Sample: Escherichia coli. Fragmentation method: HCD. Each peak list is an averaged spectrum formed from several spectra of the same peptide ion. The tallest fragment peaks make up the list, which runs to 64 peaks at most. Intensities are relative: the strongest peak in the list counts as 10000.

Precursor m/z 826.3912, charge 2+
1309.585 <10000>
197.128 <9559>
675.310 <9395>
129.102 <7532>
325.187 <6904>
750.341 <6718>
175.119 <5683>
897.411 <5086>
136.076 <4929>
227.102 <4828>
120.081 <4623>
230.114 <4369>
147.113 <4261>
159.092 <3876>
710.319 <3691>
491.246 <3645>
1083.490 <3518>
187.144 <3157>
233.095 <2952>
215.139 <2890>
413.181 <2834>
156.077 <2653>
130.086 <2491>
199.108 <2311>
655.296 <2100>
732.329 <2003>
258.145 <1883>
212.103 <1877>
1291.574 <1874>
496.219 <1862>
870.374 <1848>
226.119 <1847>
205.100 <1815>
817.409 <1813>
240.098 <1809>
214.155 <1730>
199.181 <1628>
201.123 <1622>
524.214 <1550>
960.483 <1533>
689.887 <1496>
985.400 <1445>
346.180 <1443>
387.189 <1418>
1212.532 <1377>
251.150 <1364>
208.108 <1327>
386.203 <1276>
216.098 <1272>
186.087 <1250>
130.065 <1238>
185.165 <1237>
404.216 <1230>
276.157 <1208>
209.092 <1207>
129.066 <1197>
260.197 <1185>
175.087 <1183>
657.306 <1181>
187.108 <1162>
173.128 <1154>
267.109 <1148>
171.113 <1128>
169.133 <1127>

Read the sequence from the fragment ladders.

Precursor m/z 826.3912 at 2+ works out to 1650.768 Da neutral mass.

y ladder as read from the C-terminus, with water plus a proton (19.018) as the base:
y1 147.113: +128.095 = K
y2 276.157: +129.044 = E
y3 404.216: +128.059 = Q
y4 491.246: +87.030 = S
y6 750.341: +259.095 = perhaps C + R, or M + Q (order unknown)
y7 897.411: +147.070 = F
y8 1083.490: +186.079 = W
y9 1212.532: +129.042 = E
y10 1309.585: +97.053 = P
Subtracting the last y ion from MH+: 342.19 = perhaps R + W (order unknown)

So far the sequence reads {342.19}PEWF{259.095}SQEK, with masses in place of the unread parts.

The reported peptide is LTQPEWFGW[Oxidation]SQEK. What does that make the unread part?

342.19: LTQ, 342.190 by calculation
259.095: GW[Oxidation], 259.096 by calculation
Total: 1650.768 Da calculated, 1650.768 Da from the precursor.

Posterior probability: 99%
Peak annotations: 120.081 = imm F | 129.102 = y1-H2O+ | 130.086 = y1-NH3+ | 147.113 = y1+ | 159.092 = imm W | 187.144 = a2+ | 197.128 = b2-H2O+ | 199.108 = internal PE-CO | 205.100 = internal FG | 209.092 = internal PE-H2O | 212.103 = internal TQ-H2O | 215.139 = b2+ | 216.098 = internal SQ | 226.119 = internal QP | 227.102 = internal PE | 230.114 = internal TQ | 258.145 = y2-H2O+ | 276.157 = y2+ | 325.187 = b3-H2O+ | 386.203 = y3-H2O+ | 387.189 = y3-NH3+ | 404.216 = y3+ | 413.181 = internal PEW | 491.246 = y4+ | 655.296 = y10++ | 675.310 = y5-H2O+ | 710.319 = y11-H2O++ | 732.329 = y6-H2O+ | 750.341 = y6+ | 897.411 = y7+ | 1083.490 = y8+ | 1212.532 = y9+ | 1291.574 = y10-H2O+ | 1309.585 = y10+